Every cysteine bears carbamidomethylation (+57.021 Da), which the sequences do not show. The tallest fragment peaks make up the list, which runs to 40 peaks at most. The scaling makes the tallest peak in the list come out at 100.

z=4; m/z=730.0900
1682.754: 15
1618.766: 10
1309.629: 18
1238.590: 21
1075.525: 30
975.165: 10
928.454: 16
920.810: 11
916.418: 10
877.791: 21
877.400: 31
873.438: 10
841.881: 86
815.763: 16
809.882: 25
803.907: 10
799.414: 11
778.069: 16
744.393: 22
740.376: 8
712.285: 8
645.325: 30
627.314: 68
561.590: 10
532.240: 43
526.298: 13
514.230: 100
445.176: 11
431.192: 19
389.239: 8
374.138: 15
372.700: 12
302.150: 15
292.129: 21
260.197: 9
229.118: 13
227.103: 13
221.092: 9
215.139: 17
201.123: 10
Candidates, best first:
#1 (+26)-AGFETLVEAGYAPEM(ox)AYFECLHELK (confidence 90%)
PTMs: an acetaldehyde adduct on the N-terminus and oxidation on M15
Calculated monoisotopic mass: 2916.3350 Da
Error: -1.4 ppm
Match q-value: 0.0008
Protein: Ketol-acid reductoisomerase (NADP(+)) (ilvC, Q0KCU2)
Residues: 208-232
Protein's organism: Cupriavidus necator
Measured neutral mass: 2916.331 Da
Peak assignments:
y2+: 260.197
y3+: 389.239
y4+: 526.298
y6+: 799.414
y7+: 928.454
y8+: 1075.525
y9+: 1238.590
y10+: 1309.629
y13+: 1682.754
y13++: 841.881
y13+++: 561.590
y14++: 877.400
b3+: 302.150
b4+: 431.192
b5+: 532.240
b6+: 645.325
b7+: 744.393
b8+: 873.438
y13-CH4SO+: 1618.766
y13-CH4SO++: 809.882
b5-H2O+: 514.230
b6-H2O+: 627.314
internal VE-CO: 201.123
internal TL: 215.139
internal GY: 221.092
internal PE: 227.103
internal VE: 229.118
internal AGY: 292.129
internal PEM(ox): 374.138
internal APEM(ox): 445.176

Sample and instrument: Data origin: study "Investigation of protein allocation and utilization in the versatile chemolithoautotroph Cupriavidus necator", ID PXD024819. The analysed material came from Cupriavidus necator H16. Proteins were subjected to digestion with trypsin. Precursors were fragmented using HCD; instrument: Q Exactive HF.